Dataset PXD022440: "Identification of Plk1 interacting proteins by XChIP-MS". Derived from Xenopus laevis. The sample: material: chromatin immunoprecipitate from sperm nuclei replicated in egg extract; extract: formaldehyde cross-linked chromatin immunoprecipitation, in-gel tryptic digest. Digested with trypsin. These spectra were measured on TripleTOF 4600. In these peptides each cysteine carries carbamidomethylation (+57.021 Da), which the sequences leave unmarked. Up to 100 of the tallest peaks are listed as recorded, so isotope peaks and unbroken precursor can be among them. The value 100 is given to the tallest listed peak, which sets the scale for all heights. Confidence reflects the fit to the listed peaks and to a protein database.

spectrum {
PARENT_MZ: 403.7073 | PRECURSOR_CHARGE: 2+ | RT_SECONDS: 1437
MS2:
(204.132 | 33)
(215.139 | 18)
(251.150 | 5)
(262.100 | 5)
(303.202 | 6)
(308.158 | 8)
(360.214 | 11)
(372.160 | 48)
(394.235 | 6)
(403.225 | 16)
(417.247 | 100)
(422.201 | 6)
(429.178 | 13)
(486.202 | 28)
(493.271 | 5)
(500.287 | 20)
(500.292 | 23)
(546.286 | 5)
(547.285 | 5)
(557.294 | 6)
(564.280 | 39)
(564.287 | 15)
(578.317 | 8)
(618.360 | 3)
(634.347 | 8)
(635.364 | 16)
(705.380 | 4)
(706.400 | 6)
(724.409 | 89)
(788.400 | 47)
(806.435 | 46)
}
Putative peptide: ELM(ox)GGVGK (0.98)
Mods: oxidation on M3 | Elemental formula: C33H59N9O12S | Calculated mass: 805.4004 Da | Precursor mass error: -0.4 ppm | Backbone bonds with an ion: 4 of 7 | Stretches of unproven order: E1-L2, G7-K8
Assigned peaks: y2 = 204.132, y3 = 303.202, y5 = 417.247, y6 = 564.280, b3-H2O = 372.160, b4-H2O = 429.178, b5-H2O = 486.202, a2 = 215.139